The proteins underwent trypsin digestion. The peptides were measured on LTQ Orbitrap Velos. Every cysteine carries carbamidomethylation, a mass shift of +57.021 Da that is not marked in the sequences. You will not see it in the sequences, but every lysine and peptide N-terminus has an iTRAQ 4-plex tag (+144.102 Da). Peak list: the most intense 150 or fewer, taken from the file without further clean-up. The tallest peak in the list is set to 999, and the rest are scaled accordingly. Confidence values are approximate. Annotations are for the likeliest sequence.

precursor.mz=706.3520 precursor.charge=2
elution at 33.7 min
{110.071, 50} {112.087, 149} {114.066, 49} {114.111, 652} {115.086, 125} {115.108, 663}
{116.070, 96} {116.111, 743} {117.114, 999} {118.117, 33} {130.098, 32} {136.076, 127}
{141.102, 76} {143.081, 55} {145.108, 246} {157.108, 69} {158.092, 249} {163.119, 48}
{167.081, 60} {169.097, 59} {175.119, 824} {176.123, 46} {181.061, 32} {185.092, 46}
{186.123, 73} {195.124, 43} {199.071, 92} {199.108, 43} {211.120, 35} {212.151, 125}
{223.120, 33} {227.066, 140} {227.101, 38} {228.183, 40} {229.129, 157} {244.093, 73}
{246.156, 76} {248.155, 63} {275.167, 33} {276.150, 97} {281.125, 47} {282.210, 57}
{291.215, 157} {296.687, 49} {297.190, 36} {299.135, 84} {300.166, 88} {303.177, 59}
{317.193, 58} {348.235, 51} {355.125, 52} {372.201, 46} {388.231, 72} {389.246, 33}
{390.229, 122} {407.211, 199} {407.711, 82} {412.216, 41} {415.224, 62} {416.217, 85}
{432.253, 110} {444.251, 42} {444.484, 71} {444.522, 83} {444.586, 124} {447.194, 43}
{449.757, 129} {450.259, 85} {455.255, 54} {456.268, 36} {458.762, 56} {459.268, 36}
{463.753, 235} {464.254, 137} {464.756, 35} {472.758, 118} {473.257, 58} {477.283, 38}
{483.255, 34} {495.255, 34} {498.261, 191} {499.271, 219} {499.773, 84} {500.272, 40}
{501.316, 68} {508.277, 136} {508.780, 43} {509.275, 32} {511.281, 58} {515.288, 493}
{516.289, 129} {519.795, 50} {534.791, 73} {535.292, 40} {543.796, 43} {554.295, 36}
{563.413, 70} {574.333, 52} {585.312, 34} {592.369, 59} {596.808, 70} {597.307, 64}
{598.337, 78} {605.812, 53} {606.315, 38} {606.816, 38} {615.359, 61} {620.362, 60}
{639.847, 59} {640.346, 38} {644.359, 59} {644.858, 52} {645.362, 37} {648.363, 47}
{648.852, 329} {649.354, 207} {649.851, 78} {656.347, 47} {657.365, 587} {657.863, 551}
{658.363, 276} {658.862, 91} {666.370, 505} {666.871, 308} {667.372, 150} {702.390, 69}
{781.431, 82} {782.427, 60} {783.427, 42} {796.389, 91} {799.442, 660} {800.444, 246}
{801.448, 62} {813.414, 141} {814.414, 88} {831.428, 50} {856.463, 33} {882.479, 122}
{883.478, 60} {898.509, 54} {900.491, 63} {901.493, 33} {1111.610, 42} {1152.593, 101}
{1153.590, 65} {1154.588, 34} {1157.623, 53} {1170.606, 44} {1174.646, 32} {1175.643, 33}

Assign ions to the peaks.
175.119 [y(1)], 246.156 [y(2)], 317.193 [y(3)], 388.231 [y(4)], 501.316 [y(5)], 615.359 [y(6)], 702.390 [y(7)], 799.442 [y(8)], 276.150 [b(1)], 432.253 [b(2)], 157.108 [y(1)-H2O], 158.092 [y(1)-NH3], 229.129 [y(2)-NH3], 300.166 [y(3)-NH3], 598.337 [y(6)-NH3], 781.431 [y(8)-H2O], 882.479 [y(9)-H3PO4], 519.795 [y(10)-H3PO4 2+], 415.224 [b(2)-NH3], 515.288 [b(3)-H3PO4], 813.414 [b(6)-H3PO4], 407.211 [b(6)-H3PO4 2+], 447.194 [b(6)-H2O 2+], 463.753 [b(7)-H3PO4 2+], 499.271 [b(8)-H3PO4 2+], 534.791 [b(9)-H3PO4 2+], 248.155 [a(1)], 657.365 [parent-H3PO4 2+], 115.086 [AA-CO internal], 143.081 [AA internal], 167.081 [PS-H2O internal], 185.092 [PS internal], 281.125 [PSN-H2O internal], 299.135 [PSN internal], 412.216 [PSNL internal], 483.255 [PSNLA internal], 554.295 [PSNLAA internal], 112.087 [imm. R-NH3], 145.108 [whole tag], 114.111 [reporter ion], 115.108 [reporter ion], 116.111 [reporter ion], 117.114 [reporter ion], 118.117 [reporter ion 13C], 176.123 [y(1) 13C], 407.711 [b(6)-H3PO4 2+ 13C], 464.254 [b(7)-H3PO4 2+ 13C], 464.756 [b(7)-H3PO4 2+ 13C2], 499.773 [b(8)-H3PO4 2+ 13C], 500.272 [b(8)-H3PO4 2+ 13C2], 516.289 [b(3)-H3PO4 13C], 535.292 [b(9)-H3PO4 2+ 13C], 657.863 [parent-H3PO4 2+ 13C], 658.363 [parent-H3PO4 2+ 13C2], 658.862 [parent-H3PO4 2+ 13C3], 782.427 [y(8)-H2O 13C], 783.427 [y(8)-H2O 13C2], 800.444 [y(8) 13C], 801.448 [y(8) 13C2], 814.414 [b(6)-H3PO4 13C], 883.478 [y(9)-H3PO4 13C]

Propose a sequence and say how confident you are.
1. MRT[Phospho]PSNLAAAR | firm

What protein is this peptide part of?
Protein polybromo-1 (PBRM1, Q86U86), residues 299 to 309.